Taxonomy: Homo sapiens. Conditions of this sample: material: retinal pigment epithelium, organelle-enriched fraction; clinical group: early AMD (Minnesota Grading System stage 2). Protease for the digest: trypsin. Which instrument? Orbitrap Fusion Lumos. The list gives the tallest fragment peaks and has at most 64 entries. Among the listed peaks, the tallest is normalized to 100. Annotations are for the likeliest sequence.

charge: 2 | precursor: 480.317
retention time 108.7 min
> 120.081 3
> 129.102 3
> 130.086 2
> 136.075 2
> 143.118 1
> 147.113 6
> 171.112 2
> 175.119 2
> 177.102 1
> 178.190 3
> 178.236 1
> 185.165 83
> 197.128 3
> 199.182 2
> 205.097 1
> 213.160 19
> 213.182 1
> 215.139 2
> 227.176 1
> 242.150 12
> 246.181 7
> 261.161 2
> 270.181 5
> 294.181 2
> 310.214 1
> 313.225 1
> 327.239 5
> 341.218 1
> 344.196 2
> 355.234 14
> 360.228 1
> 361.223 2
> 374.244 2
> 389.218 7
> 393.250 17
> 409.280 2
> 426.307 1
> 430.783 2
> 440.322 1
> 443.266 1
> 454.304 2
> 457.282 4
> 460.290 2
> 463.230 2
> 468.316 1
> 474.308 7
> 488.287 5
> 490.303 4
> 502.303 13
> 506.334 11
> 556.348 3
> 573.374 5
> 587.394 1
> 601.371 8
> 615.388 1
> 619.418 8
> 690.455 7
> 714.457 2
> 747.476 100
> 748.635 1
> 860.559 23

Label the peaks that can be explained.
imm(F) = 120.08, y1-18 = 129.10, y1-17 = 130.09, internal LG-28 = 143.12, y1 = 147.11, internal LG = 171.11, a2 = 185.17, internal LL-28 = 199.18, b2 = 213.16, internal LL = 227.18, internal LGA = 242.15, y2 = 246.18, internal LF = 261.16, b3 = 270.18, y5^2 = 310.21, a4 = 313.23, b4 = 341.22, internal LGAL = 355.23, internal LFV = 360.23, y7^2 = 374.24, y3 = 393.25, a5 = 426.31, y8^2 = 430.78, b5 = 454.30, y4 = 506.33, y5 = 619.42, y6 = 690.46, b7 = 714.46, y7 = 747.48, y8 = 860.56

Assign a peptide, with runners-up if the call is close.
1) VLGALLFVK - 99%

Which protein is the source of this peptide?
Trafficking protein particle complex subunit 5 (TRAPPC5, Q8IUR0), residues 82 to 90.

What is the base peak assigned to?
Peak m/z 747.476 -> y7: the last 7 residues (GALLFVK), charge 1+.

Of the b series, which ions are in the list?
b2, b3, b4, b5 and b7.

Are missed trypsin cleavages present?
Zero.